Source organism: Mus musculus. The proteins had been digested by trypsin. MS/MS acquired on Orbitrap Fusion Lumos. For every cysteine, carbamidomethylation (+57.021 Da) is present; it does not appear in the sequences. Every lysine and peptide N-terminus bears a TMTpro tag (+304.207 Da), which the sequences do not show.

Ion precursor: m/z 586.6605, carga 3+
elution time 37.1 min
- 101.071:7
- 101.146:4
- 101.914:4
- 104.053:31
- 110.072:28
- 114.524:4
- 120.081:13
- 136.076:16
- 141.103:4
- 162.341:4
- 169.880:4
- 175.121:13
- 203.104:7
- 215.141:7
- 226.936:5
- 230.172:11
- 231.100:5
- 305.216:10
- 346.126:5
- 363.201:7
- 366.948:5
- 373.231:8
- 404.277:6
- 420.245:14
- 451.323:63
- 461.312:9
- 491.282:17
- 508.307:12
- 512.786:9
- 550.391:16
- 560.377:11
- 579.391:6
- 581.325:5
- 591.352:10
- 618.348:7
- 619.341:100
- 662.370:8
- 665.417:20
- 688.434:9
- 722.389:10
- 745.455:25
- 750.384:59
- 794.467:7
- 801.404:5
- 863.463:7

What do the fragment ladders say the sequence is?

Precursor neutral mass is 1756.960 Da (m/z 586.6605, charge state 3+).

Starting from water plus a proton (19.018), the y series reads from the C-terminus:
y1 451.323: +432.305 = K(+304.21)
y2 550.391: +99.068 = V
y3 665.417: +115.026 = D
y4 794.467: +129.050 = E
What remains between the final y ion and the whole peptide (MH+)? 963.50 = a gap (residues unknown)

b series, N-terminal residue first, counted from a proton (1.007):
b1 420.245: +419.238 = D with the terminal +304.21
b2 491.282: +71.037 = A
b3 619.341: +128.059 = Q
b4 750.384: +131.043 = M
b5 863.463: +113.079 = L/I

Between the cleavages of b 863.463 and y 794.467, by the precursor mass: 101.04 = T

matched_peptide = DAQMLTEDVK; calculated_mass = 1756.953 Da. Telling L from I takes more than these masses.

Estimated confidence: 0.99
Identified fragments: [(451.32, "y1"), (550.39, "y2"), (665.42, "y3"), (794.47, "y4"), (420.25, "b1"), (491.28, "b2"), (619.34, "b3"), (750.38, "b4"), (863.46, "b5"), (591.35, "a3"), (722.39, "a4"), (203.10, "internal-TE-28"), (215.14, "internal-LT"), (231.10, "internal-TE"), (346.13, "internal-TED"), (101.07, "Q immonium"), (104.05, "M immonium"), (305.22, "whole tag")]